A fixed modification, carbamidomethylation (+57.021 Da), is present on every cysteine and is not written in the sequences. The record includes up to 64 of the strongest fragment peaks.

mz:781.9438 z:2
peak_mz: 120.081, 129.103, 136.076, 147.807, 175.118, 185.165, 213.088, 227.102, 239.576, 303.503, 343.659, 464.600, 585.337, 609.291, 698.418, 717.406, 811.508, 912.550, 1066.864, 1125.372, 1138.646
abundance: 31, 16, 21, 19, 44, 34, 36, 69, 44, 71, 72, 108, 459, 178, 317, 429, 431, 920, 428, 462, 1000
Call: IVPDPETLLPEALR
Match probability: 0.90
Mods: none
Mass error: +1.0 ppm
Explained intensity: 64%
Cleavages seen: 6 of 13
Protein match: CCR4-NOT transcription complex subunit 1 (CHLRE_14g632950v5, A0A2K3CYY3)
Measured neutral mass: 1561.873 Da
Explained peaks: 175.118 = y1; 185.165 = a2; 213.088 = int PD; 227.102 = int PE; 585.337 = y5; 698.418 = y6; 811.508 = y7; 912.550 = y8; 1138.646 = y10

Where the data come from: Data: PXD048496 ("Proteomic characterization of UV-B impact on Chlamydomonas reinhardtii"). Species: Chlamydomonas reinhardtii. The proteins were cleaved with trypsin. Data were collected on Q Exactive HF.